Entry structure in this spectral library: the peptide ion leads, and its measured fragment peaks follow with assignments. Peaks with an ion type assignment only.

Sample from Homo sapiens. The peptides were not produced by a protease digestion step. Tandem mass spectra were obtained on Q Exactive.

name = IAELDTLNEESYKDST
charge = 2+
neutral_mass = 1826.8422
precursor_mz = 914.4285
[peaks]
157.134  26.93 (a2), 185.129  41.13 (b2)
314.171  58.76 (b3), 450.220  34.61 (y4)
613.276  21.20 (y5), 700.316  50.74 (y6)
1072.446  38.12 (y9), 1185.524  31.65 (y10)
1401.599  100.00 (y12)
Certainty: 99%

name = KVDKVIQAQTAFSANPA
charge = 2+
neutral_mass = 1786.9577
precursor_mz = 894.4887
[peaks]
187.108  73.54 (y2), 212.103  2.99 (NP internal)
273.119  3.44 (SAN internal), 283.139  4.52 (y3-H2O)
284.124  5.52 (y3-NH3), 301.151  14.55 (y3)
328.159  3.69 (QAQ internal), 420.187  6.26 (FSAN internal)
471.292  6.74 (b4), 552.344  3.84 (b5-H2O)
570.359  8.44 (b5), 683.438  8.54 (b6)
699.894  6.76 (b13-H2O^2), 744.419  4.42 (b14^2)
792.938  4.07 (b15-NH3^2), 811.505  8.12 (b7)
882.537  9.22 (b8), 1010.604  8.95 (b9)
1111.640  12.89 (b10), 1182.679  12.54 (b11)
1329.745  17.53 (b12), 1487.821  15.84 (b14)
1584.842  14.61 (b15-NH3), 1601.872  100.00 (b15)
Certainty: 99%

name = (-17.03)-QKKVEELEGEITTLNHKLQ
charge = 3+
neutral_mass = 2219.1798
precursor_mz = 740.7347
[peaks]
130.049  7.31 (y1-NH3), 147.076  25.09 (y1)
240.134  17.13 (b2), 243.133  8.31 (y2-NH3)
260.162  9.57 (y2), 368.232  10.82 (b3)
372.178  5.60 (EEL internal), 388.257  19.28 (y3)
427.246  11.60 (y7^2), 439.301  7.87 (a4)
467.296  26.71 (b4), 477.775  20.23 (y8^2)
484.258  7.06 (b8^2), 525.315  21.43 (y4)
596.342  12.68 (b5), 627.348  14.56 (y11^2)
639.357  34.90 (y5), 661.029  14.00 (y17^3)
675.348  7.60 (b12-H2O^2), 684.355  7.69 (b12^2)
725.393  12.66 (b6), 726.374  12.98 (b13-NH3^2)
735.401  4.45 (y6-NH3), 752.442  9.36 (y6)
838.461  15.66 (b7), 853.490  45.02 (y7)
868.445  10.46 (y15-H2O^2), 877.460  23.40 (y15^2)
937.508  15.56 (y8-NH3), 954.529  64.72 (y8)
967.512  17.80 (b8), 982.016  11.45 (y17-H2O^2)
1029.045  13.91 (b18-NH3^2), 1067.613  17.75 (y9)
1135.580  9.61 (b10-H2O), 1153.582  100.00 (b10)
1238.665  29.45 (a11), 1266.657  20.52 (b11)
1852.978  39.44 (y16)
Certainty: 99%

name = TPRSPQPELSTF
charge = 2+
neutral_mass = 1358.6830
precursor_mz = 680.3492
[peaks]
120.079  9.16 (Imm-F), 157.097  5.94 (SP-CO internal)
161.092  4.97 (ST-CO internal), 166.086  14.16 (y1)
171.077  4.08 (ST-H2O internal), 185.092  6.55 (SP internal)
189.087  21.89 (ST internal), 199.108  7.37 (b2)
201.123  2.93 (LS internal), 227.102  25.93 (PE internal)
249.124  6.73 (y2-H2O), 267.133  24.38 (y2)
334.179  3.37 (b6^2), 336.156  4.40 (y3-H2O)
340.187  17.88 (PEL internal), 354.165  2.70 (y3)
355.209  2.57 (b3), 427.220  3.57 (PELS internal)
442.240  3.36 (b4), 467.250  2.51 (y4)
566.304  5.15 (PRSPQ internal), 588.804  4.65 (b11-H2O^2)
639.358  7.07 (a6), 667.352  96.00 (b6)
675.329  2.76 (y6-H2O), 693.346  14.07 (y6)
764.403  8.78 (b7), 865.447  12.98 (a8)
875.442  8.40 (b8-H2O), 876.425  2.31 (b8-NH3)
893.445  100.00 (b8), 978.537  15.19 (a9)
988.526  11.19 (b9-H2O), 1006.530  78.61 (b9)
1065.567  4.48 (a10), 1075.548  20.70 (b10-H2O)
1093.566  39.50 (b10), 1194.608  4.64 (b11)
Certainty: 99%